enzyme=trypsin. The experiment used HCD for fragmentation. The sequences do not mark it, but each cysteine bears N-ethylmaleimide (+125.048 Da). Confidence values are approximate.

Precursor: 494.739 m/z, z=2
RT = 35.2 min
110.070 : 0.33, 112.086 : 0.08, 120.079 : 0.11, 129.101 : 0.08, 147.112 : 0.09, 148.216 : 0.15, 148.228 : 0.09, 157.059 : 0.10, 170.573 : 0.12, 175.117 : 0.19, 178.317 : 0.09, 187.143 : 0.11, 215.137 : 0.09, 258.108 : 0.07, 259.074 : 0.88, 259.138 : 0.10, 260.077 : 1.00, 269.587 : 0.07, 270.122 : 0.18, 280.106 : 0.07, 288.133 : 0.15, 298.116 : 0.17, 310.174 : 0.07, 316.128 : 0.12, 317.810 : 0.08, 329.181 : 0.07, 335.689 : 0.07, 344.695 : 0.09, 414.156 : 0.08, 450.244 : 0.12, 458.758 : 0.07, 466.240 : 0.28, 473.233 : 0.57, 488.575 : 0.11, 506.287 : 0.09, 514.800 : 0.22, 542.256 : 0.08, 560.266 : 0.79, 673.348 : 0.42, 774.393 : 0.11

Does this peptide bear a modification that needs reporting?
None to report.

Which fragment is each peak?
y(1) (147.112) | y(4) (473.233) | y(5) (560.266) | y(6) (673.348) | b(2) (316.128) | y(1)-18 (129.101) | y(5)-18 (542.256) | b(2)-18 (298.116) | a(2) (288.133)

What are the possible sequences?
EWISPNDK
Posterior probability: 98%